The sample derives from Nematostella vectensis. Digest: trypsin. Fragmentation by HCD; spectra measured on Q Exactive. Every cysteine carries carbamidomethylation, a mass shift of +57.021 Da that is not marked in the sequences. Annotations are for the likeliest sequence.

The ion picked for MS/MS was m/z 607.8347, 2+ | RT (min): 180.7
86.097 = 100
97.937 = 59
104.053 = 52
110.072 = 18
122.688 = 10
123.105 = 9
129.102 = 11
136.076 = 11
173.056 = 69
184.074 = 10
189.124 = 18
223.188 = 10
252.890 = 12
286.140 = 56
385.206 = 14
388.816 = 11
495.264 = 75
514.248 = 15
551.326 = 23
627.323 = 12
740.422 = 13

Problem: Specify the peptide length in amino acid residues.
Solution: The peptide has 12 residues.

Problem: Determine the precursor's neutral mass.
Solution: Neutral mass = 2 × (m/z − 1.00728) = 1213.655 Da.

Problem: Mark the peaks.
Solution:
189.124 y2 +AV
173.056 b1 +(+43.01)-E
286.140 b2 +L
385.206 b3 +V
514.248 b4 +E
627.323 b5 +I
740.422 b6 +I
86.097 L/I immonium

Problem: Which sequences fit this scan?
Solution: (+43.01)-ELVEIISGAAAV
Match probability: 90%

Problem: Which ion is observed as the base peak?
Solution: Ion: L/I immonium. m/z: 86.097. Corresponds to the immonium ion of leucine or isoleucine.